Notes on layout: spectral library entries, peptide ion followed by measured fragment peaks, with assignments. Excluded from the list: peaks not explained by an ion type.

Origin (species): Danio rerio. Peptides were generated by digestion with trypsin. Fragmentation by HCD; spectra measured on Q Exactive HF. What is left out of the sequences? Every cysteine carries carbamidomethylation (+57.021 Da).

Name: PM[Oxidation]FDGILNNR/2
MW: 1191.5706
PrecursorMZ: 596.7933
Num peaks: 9
181.097 22 b(2)-CH4SO
245.096 80 b(2)
403.208 16 y(3)
516.284 29 y(4)
564.794 42 precursor-CH4SO²⁺
686.394 60 y(6)
801.421 40 y(7)
948.495 100 y(8)
1095.527 15 y(9)
Est. probability: 99%